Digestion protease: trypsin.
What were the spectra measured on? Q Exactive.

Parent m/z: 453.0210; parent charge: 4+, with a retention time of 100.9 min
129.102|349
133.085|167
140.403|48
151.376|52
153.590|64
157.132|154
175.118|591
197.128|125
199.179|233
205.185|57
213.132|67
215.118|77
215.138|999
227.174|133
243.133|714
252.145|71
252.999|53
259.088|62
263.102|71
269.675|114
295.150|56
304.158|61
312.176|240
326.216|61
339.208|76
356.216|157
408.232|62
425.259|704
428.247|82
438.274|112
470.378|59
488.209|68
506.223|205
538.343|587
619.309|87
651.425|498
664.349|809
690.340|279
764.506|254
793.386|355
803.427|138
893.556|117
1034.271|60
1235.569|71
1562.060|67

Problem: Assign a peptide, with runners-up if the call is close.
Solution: ALKDFDILELLIIHR
Estimated confidence: 99%
Runners-up: none

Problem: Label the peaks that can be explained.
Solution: 157.13 = a_2 | 175.12 = y_1 | 199.18 = internal IL-CO | 213.13 = y_3++ | 215.14 = internal LE-CO | 227.17 = internal IL | 243.13 = internal LE | 263.10 = internal DF | 269.68 = y_4++ | 295.15 = y_2-NH3 | 312.18 = y_2 | 326.22 = y_5++ | 356.22 = internal ILE | 408.23 = y_3-NH3 | 425.26 = y_3 | 428.25 = b_4 | 438.27 = y_7-H2O++ | 506.22 = internal KDFD | 538.34 = y_4 | 651.43 = y_5 | 690.34 = b_6 | 764.51 = y_6 | 803.43 = b_7 | 893.56 = y_7

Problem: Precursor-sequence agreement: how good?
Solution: From the calculated m/z, 453.0213, an error of -0.6 ppm follows.